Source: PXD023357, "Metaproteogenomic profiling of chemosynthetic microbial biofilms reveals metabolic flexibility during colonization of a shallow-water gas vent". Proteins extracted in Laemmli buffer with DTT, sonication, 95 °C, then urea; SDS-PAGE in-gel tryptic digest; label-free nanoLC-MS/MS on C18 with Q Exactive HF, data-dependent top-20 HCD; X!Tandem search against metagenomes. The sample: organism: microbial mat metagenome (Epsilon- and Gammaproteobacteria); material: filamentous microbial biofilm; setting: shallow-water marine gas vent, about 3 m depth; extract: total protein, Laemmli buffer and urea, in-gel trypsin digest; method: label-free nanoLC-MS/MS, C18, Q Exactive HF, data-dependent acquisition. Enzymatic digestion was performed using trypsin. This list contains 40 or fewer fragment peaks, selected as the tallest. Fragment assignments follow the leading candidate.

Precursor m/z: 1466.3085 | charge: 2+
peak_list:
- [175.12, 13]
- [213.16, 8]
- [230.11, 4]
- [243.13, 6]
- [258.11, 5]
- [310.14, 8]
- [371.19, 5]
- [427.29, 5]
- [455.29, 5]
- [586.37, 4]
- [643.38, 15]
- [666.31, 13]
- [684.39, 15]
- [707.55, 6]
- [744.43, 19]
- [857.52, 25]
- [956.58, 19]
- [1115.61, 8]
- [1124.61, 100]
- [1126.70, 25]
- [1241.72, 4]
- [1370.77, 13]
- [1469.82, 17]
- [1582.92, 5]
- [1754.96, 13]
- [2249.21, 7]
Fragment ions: 175.12: y1, 586.37: y6, 643.38: y7, 744.43: y8, 857.52: y9, 956.58: y10, 1126.70: y12, 1241.72: y13, 1370.77: y14, 1469.82: y15, 1582.92: y16, 1754.96: y18, 1124.61: y23++, 213.16: b2, 455.29: b4, 684.39: b6, 1115.61: y23-H2O++, 427.29: a4, 230.11: internal QT, 243.13: internal LE, 258.11: internal EQ, 310.14: internal PPD, 371.19: internal LEQ
Top hit: LVLEQTPPDLAGDIVEN(deam)GIVLTGGGALIR
Assignment confidence: 99%
Could also be: none found
Monoisotopic mass: 2930.5965 Da
Explained intensity: 93%